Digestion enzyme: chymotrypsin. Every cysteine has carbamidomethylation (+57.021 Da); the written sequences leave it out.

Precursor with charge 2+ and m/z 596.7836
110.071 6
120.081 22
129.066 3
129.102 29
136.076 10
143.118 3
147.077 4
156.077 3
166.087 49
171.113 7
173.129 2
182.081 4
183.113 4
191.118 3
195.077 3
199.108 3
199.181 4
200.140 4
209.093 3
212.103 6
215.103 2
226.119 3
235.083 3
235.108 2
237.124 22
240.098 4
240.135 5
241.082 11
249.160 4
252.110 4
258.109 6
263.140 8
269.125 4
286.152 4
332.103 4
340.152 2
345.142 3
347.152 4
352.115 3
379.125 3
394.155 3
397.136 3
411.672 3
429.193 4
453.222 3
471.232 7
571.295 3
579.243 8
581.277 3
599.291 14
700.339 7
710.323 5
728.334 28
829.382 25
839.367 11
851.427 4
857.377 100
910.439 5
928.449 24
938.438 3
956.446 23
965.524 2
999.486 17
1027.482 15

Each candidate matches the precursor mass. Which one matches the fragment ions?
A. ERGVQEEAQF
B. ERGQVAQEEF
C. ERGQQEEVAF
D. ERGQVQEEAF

Answer: C

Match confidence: 99%
Peaks accounted for: 166.087 [y1]; 237.124 [y2]; 286.152 [b2]; 471.232 [b4]; 599.291 [b5]; 728.334 [b6]; 857.377 [b7]; 429.193 [b7 2+]; 956.446 [b8]; 1027.482 [b9]; 269.125 [b2-NH3]; 453.222 [b4-H2O]; 581.277 [b5-H2O]; 710.323 [b6-H2O]; 839.367 [b7-H2O]; 938.438 [b8-H2O]; 571.295 [a5]; 700.339 [a6]; 829.382 [a7]; 928.449 [a8]; 999.486 [a9]; 143.118 [int VA-CO]; 171.113 [int VA]; 240.098 [int QE-H2O]; 258.109 [int QE]; 120.081 [immonium F]